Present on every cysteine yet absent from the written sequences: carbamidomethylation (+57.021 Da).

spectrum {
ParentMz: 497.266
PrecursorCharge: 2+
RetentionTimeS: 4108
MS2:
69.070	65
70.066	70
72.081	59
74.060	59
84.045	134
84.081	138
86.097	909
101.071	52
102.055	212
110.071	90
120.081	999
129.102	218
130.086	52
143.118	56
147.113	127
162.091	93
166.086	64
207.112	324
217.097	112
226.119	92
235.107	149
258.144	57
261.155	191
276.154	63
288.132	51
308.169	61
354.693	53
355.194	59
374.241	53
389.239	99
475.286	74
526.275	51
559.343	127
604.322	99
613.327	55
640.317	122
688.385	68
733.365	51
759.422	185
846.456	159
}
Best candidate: FSAEGIIEK
Probability: 0.99
Calculated monoisotopic mass: 992.5179 Da; Intensity explained: 73%; Bonds covered: 7 of 8; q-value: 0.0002; Protein: Monooxygenase (BATR1942_01160, A0ABN3Z619); Location: 22-30; Species: Bacillus atrophaeus
Labelled peaks:
y1	147.113
y2	276.154
y3	389.239
y5	559.343
y6	688.385
y7	759.422
y8	846.456
b2	235.107
y1-H2O	129.102
y1-NH3	130.086
y2-H2O	258.144
b2-H2O	217.097
b3-H2O	288.132
a2	207.112
imm E-H2O	84.045
imm K-NH3	84.081
imm L/I	86.097
imm E	102.055
imm F	120.081
Looks chimeric with: IGHFANIEETLNK [z=3] - y2 261.155, b3 308.169, y3 374.241, y4 475.286, b5 526.275, b6 640.317, y6 733.365

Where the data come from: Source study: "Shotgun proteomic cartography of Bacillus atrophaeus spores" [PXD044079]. The material is from Bacillus atrophaeus ATCC 9372. Cleavage enzyme: trypsin. Note that the instrument was Q Exactive HF.